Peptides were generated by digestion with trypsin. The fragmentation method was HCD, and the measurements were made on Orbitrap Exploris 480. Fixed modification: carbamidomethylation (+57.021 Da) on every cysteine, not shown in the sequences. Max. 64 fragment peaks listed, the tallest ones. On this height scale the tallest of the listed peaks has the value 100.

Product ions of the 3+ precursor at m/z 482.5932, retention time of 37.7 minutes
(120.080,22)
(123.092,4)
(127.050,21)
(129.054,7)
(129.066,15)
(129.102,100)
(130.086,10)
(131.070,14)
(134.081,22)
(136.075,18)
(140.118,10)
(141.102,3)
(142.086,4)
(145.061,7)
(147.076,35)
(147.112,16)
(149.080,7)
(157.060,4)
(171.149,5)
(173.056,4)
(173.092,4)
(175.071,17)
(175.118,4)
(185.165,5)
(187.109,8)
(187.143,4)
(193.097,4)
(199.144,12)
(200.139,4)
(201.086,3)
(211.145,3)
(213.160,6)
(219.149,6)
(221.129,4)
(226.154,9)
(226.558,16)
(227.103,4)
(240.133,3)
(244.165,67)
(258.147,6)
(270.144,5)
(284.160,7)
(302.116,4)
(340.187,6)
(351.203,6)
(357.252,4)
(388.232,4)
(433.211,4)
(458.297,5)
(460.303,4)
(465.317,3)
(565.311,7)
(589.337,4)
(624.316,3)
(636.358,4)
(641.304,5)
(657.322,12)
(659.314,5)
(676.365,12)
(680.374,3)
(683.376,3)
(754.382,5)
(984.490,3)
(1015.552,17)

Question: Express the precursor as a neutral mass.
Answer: Mass (neutral) 1444.758 Da, computed as (m/z − 1.00728) × 3.

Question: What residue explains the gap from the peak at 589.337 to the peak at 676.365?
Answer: A residue mass of 87.032, that of serine (S), matches the observed gap of 87.028.

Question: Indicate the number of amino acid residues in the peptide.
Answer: The peptide is 14 residues long.

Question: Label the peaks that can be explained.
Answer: 147.112 y_1 | 244.165 y_2 | 357.252 y_3 | 458.297 y_4 | 589.337 y_5 | 676.365 y_6 | 1015.552 y_9 | 636.358 y_12++ | 175.071 b_2 | 657.322 b_7 | 129.102 y_1-H2O | 130.086 y_1-NH3 | 226.154 y_2-H2O | 157.060 b_2-H2O | 147.076 a_2 | 340.187 int. PEI | 433.211 int. ISMT

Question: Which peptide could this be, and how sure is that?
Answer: SSGAKPEISMTIPK
Assignment confidence: almost certain

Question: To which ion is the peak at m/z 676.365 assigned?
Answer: At m/z 676.365 the ion is y_6, which denotes the last 6 residues (SMTIPK), charge 1+.

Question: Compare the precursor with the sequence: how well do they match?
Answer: Taking 482.5938 as the calculated m/z, the error equals -1.2 ppm.

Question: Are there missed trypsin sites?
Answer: Zero.